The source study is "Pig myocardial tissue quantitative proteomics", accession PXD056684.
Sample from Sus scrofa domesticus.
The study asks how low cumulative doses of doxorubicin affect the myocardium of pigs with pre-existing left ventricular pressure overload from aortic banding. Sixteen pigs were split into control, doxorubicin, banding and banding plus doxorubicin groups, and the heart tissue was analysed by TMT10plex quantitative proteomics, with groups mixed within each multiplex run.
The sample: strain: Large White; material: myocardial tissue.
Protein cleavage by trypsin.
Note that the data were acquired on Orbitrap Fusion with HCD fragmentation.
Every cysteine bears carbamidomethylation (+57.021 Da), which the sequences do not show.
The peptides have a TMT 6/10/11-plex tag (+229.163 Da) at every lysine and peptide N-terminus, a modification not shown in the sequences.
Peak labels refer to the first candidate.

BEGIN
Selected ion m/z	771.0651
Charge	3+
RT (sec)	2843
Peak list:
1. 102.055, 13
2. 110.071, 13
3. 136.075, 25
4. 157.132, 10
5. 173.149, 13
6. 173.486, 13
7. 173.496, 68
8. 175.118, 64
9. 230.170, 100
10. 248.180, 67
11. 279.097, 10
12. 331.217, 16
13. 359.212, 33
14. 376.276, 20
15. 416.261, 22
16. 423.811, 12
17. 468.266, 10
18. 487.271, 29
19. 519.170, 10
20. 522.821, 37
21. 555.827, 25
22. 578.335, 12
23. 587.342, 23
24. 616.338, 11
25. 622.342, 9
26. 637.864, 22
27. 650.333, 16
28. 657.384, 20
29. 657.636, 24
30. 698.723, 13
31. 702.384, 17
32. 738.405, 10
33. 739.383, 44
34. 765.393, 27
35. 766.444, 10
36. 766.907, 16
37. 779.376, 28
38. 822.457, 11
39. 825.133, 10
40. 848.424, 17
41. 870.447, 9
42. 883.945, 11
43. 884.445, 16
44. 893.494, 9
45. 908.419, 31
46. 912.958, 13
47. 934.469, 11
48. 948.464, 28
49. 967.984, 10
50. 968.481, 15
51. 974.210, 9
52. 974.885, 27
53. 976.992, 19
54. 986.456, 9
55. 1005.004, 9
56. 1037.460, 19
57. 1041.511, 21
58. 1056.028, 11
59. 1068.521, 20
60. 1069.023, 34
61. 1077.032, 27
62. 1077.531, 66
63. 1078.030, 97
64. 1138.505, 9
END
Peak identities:
175.118 → y(1)
416.261 → y(3)
616.338 → y(5)
522.821 → y(7)(2+)
587.342 → y(8)(2+)
637.864 → y(9)(2+)
702.384 → y(10)(2+)
766.907 → y(11)(2+)
912.958 → y(13)(2+)
976.992 → y(14)(2+)
359.212 → b(1)
487.271 → b(2)
650.333 → b(3)
779.376 → b(4)
908.419 → b(5)
1037.460 → b(6)
1138.505 → b(7)
848.424 → b(10)(2+)
883.945 → b(11)(2+)
948.464 → b(12)(2+)
1005.004 → b(13)(2+)
578.335 → y(8)-H2O(2+)
967.984 → y(14)-H2O(2+)
968.481 → y(14)-NH3(2+)
331.217 → a(1)
622.342 → a(3)
765.393 → parent-NH3(3+)
102.055 → imm(E)
136.075 → imm(Y)
230.170 → whole tag
884.445 → b(11)(2+) 13C
Best match: EQYEEETEAKAELQR 0.99
Mods: only the fixed ones | Chemical formula: C93[13C]8H161N23[15N]2O36 | Calculated monoisotopic mass: 2310.1745 Da | Precursor mass error: -0.5 ppm | Explained intensity: 48% | Bond coverage: 13 of 14 | Neutral mass: 2310.173 Da | Order not shown by the fragments: A9-K10